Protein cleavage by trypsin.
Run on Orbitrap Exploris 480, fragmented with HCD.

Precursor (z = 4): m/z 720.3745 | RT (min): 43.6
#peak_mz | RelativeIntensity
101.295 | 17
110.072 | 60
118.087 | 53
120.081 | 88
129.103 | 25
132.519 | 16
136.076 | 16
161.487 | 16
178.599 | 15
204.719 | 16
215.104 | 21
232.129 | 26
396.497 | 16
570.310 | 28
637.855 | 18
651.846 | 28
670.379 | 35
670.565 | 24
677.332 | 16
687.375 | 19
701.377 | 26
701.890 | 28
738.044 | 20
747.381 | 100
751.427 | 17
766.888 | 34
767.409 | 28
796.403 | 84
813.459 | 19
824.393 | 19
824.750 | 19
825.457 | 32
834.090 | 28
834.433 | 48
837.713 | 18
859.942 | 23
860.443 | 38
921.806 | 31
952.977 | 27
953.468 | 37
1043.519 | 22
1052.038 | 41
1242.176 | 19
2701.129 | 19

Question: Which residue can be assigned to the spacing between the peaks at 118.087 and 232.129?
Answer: Measured gap 114.042 versus residue mass 114.043: a match to asparagine (N).

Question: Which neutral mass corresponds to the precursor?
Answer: The value is 2877.469 Da, the product of (m/z − 1.00728) and 4.

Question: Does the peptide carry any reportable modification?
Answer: No reportable modification.

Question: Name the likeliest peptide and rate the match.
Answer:
1) AAGVLRQEGKEYVMADADVVHFLFNV (0.99)

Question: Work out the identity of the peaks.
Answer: 110.072 -> imm. H; 118.087 -> y1; 120.081 -> imm. F; 136.076 -> imm. Y; 215.104 -> y2-NH3; 232.129 -> y2; 570.310 -> b11++; 651.846 -> b12++; 701.377 -> b13++; 747.381 -> b21+++; 766.888 -> b14++; 796.403 -> b22+++; 825.457 -> b8; 834.090 -> b23+++; 859.942 -> b16++; 860.443 -> b16++ isotope; 952.977 -> b18++; 1043.519 -> b20-NH3++; 1052.038 -> b20++